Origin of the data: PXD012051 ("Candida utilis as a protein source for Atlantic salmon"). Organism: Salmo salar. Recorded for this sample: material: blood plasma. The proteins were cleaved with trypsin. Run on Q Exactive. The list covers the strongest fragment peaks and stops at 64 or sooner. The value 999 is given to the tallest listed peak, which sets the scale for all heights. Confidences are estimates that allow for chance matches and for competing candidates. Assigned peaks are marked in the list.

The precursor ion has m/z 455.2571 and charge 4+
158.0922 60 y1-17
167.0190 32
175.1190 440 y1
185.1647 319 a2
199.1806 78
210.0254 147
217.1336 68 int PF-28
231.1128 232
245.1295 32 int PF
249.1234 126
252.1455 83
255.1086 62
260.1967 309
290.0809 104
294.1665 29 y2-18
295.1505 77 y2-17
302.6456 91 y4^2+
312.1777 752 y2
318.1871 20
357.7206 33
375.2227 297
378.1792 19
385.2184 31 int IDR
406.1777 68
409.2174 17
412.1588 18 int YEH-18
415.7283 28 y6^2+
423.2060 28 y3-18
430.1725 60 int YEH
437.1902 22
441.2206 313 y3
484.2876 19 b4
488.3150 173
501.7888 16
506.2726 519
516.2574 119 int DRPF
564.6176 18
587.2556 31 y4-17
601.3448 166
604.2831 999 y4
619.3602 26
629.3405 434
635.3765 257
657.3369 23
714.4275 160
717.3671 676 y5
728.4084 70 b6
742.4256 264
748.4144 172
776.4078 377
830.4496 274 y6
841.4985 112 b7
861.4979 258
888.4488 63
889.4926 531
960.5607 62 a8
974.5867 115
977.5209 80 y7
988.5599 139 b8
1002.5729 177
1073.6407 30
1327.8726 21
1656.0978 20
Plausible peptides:
* VIDRPFLFLIYEHR: 99%
Modified residues: none | Molecular formula: C88H132N22O20 | Monoisotopic mass: 1816.9988 Da | Share of listed intensity explained: 47% | Backbone bonds with an ion: 9 of 13 | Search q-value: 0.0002 | Taxon: Salmo salar | Observed mass: 1816.999 Da